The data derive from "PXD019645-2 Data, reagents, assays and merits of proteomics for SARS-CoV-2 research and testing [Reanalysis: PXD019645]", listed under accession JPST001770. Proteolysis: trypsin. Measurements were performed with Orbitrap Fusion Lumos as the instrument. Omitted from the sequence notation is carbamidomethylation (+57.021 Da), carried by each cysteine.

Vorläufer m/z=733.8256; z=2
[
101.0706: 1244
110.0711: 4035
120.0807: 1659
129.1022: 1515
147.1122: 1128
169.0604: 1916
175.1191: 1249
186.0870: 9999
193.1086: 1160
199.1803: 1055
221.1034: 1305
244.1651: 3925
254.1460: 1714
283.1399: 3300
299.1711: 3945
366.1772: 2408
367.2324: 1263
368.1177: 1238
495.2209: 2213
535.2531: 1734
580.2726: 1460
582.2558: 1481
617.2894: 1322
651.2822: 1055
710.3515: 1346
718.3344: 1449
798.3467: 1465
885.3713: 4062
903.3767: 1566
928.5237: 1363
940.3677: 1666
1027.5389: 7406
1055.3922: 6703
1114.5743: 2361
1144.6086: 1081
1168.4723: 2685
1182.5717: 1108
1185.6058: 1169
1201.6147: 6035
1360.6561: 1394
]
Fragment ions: y1 +K (147.1122) | y4 +EQM (535.2531) | y7 +NCM (940.3677) | y8 +D (1055.3922) | y9 +I (1168.4723) | b2 +AN (186.0870) | b3 +L (299.1711) | y1-18 (129.1022) | b2-17 (169.0604) | Imm-Q (101.0706)
Top candidate: ANLIDNCMEQMK
Reliability: firm, 99%
PTMs: only the fixed ones; Monoisotopic mass: 1465.6364 Da; Intensity explained: 34%; Backbone bonds with an ion: 6 of 11; Neutral mass: 1465.637 Da